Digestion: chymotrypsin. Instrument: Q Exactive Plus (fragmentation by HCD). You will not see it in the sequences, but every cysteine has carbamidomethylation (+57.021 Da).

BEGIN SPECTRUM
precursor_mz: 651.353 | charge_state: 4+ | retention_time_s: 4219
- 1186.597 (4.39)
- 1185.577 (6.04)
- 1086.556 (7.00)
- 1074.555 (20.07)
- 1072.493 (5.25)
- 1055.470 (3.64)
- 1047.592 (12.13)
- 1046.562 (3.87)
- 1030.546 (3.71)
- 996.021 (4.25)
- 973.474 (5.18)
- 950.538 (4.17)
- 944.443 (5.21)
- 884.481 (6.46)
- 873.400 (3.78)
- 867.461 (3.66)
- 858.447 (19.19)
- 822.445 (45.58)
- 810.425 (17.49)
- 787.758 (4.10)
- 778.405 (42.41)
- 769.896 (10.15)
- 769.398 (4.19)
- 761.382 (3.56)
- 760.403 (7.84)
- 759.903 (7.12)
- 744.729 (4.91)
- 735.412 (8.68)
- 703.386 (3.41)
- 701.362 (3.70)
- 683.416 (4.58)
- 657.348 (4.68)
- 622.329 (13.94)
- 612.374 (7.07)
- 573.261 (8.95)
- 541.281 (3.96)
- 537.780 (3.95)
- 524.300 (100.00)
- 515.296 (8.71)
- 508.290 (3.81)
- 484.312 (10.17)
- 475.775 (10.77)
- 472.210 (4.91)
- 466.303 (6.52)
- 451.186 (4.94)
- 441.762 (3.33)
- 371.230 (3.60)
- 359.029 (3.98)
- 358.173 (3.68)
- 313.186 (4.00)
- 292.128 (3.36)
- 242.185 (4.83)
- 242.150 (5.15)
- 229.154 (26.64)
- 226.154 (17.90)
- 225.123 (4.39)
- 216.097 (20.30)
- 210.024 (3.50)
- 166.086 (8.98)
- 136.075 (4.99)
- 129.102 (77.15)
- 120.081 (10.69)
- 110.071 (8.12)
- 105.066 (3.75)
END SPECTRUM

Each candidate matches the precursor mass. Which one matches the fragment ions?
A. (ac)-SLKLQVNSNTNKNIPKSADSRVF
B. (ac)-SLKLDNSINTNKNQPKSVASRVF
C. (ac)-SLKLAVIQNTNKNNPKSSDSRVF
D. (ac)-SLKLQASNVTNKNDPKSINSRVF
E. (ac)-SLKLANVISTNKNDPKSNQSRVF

Answer: D

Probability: 99%
Peak annotations:
120.081: immonium F
166.086: y1
216.097: int. TN
225.123: b2-H2O
226.154: int. PK
242.150: int. LQ
242.185: int. LK
313.186: int. LQA
358.173: int. KND
371.230: b3
466.303: b4-H2O
472.210: int. NKND
475.775: y8(2+)
484.312: b4
508.290: y4
515.296: y9-H2O(2+)
524.300: y9(2+)
612.374: b5
622.329: y5
735.412: y6
744.729: y20(3+)
759.903: y13(2+)
760.403: y13(2+) 13C
769.398: b14-H2O(2+)
769.896: b14-NH3(2+)
778.405: b14(2+)
810.425: y14(2+)
822.445: y7
867.461: b8-NH3
884.481: b8
950.538: y8
996.021: y18(2+)
1047.592: y9